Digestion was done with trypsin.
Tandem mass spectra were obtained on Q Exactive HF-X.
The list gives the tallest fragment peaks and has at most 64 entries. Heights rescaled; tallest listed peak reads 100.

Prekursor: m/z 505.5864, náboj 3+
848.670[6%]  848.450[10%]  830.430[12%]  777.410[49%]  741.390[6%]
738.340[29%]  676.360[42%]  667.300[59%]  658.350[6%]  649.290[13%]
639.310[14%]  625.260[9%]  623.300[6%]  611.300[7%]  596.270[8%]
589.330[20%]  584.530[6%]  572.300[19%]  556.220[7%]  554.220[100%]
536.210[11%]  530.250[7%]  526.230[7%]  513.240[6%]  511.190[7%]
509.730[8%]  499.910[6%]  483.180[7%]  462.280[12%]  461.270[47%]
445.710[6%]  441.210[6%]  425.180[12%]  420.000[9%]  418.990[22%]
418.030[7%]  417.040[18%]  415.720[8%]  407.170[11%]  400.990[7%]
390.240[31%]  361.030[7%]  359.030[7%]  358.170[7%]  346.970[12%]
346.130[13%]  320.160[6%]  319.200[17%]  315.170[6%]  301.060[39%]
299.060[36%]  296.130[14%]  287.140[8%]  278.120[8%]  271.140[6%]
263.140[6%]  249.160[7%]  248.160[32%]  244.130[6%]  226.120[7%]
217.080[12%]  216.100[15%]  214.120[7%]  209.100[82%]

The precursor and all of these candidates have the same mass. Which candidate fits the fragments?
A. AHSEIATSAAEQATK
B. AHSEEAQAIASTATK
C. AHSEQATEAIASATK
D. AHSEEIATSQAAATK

Choose D, AHSEEIATSQAAATK.

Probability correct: 99%
What each peak is: 248.160 = y2, 319.200 = y3, 390.240 = y4, 461.270 = y5, 589.330 = y6, 676.360 = y7, 777.410 = y8, 848.450 = y9, 209.100 = b2, 296.130 = b3, 425.180 = b4, 554.220 = b5, 667.300 = b6, 738.340 = b7, 572.300 = y6-NH3, 658.350 = y7-H2O, 830.430 = y9-H2O, 415.720 = y9-H2O(2+), 278.120 = b3-H2O, 407.170 = b4-H2O, 536.210 = b5-H2O, 649.290 = b6-H2O, 639.310 = a6, 499.910 = precursor-NH3(3+), 214.120 = int AAA, 217.080 = int SE, 226.120 = int AAT-H2O, 244.130 = int AAT, 271.140 = int QAA, 358.170 = int SQAA, 483.180 = int HSEE